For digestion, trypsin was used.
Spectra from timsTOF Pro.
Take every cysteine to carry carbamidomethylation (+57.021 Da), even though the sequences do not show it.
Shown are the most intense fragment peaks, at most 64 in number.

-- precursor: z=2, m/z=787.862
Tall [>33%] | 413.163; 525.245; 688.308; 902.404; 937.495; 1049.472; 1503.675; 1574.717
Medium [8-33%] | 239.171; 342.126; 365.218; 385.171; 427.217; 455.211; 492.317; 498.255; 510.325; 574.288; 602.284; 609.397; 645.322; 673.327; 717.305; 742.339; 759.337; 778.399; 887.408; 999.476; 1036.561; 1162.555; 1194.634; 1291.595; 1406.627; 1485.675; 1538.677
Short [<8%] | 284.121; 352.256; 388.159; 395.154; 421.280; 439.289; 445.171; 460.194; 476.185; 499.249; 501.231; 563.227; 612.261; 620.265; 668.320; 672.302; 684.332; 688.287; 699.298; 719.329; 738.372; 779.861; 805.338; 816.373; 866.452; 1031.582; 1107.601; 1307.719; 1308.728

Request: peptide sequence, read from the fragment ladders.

With a charge of 2+, the precursor at m/z 787.862 amounts to 1573.709 Da as a neutral molecule.

y series, read from the C-terminus, starting from water plus a proton (19.018):
y 365.218: +346.200 = a gap, not read here
y 525.245: +160.027 = C(+57.02)
y 688.308: +163.063 = Y
y 902.404: +214.096 = a gap (could be D + V, in either order)
y 1049.472: +147.068 = F
y 1162.555: +113.083 = L/I
y 1291.595: +129.040 = E
y 1406.627: +115.032 = D
y 1503.675: +97.048 = P
Intact peptide (MH+) less the final y ion: 71.04 = A

b ions read from the N-terminal end; the starting point is a proton (1.007):
b 284.121: +283.114 = a gap (could be P + W, in either order)
b 413.163: +129.042 = E
b 887.408: +474.245 = a gap, not read here

Together the steps give APDELF(214.096 Da)YC(346.200 Da), with each open stretch written as its mass. Leu and Ile weigh the same, so both are written L.

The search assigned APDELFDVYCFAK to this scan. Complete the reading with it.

Gap 214.096 -> DV (214.095)
Gap 346.200 -> FAK (346.200)
The whole peptide comes to 1573.712 Da, against 1573.709 measured.

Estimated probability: 0.99
Assigned peaks:
| m/z | ion |
|---|---|
| 284.121 | b3 |
| 342.126 | int(PDE) |
| 365.218 | y3 |
| 385.171 | a4 |
| 395.154 | b4-18 |
| 413.163 | b4 |
| 455.211 | int(PDEL) |
| 525.245 | y4 |
| 602.284 | int(PDELF) |
| 688.308 | y5 |
| 717.305 | int(PDELFD) |
| 887.408 | b8 |
| 902.404 | y7 |
| 1049.472 | y8 |
| 1162.555 | y9 |
| 1291.595 | y10 |
| 1406.627 | y11 |
| 1485.675 | y12-18 |
| 1503.675 | y12 |
| 1574.717 | precursor |